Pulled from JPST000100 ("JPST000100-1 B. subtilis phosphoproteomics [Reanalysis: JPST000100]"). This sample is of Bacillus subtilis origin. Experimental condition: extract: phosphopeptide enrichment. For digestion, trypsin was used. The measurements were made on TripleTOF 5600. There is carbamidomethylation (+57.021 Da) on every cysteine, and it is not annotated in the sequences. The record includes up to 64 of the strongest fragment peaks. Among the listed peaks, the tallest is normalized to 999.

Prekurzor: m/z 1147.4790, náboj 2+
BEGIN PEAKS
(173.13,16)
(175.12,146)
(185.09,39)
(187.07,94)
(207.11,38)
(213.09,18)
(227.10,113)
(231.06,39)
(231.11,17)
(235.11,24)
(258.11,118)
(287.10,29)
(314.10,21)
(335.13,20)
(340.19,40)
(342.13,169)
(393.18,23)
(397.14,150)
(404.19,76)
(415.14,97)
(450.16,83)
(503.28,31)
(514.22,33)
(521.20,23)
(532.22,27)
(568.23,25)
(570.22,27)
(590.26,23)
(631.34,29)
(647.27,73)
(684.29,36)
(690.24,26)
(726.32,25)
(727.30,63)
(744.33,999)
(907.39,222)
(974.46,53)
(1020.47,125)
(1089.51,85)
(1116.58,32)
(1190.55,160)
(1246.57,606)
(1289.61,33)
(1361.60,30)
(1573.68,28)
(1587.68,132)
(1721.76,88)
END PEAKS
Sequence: GEAYGNDPEDPELYPGGENDR
Conf.: 99%
Also possible: none
Chemical formula: C96H136N26O40
Explained intensity: 76%
Bond coverage: 12 of 20
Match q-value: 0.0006
Species: Bacillus subtilis
Peak labels: 175.12: y1, 404.19: y3, 590.26: y5, 647.27: y6, 744.33: y7, 907.39: y8, 1020.47: y9, 1246.57: y11, 1361.60: y12, 1587.68: y14, 187.07: b2, 258.11: b3, 726.32: y7-H2O, 727.30: y7-NH3, 690.24: b7-NH3, 185.09: int(DP-CO), 207.11: int(AY-CO), 213.09: int(DP), 227.10: int(PE), 235.11: int(AY), 287.10: int(GND), 335.13: int(YGN), 340.19: int(PEL), 342.13: int(DPE), 450.16: int(YGND), 570.22: int(PGGEND)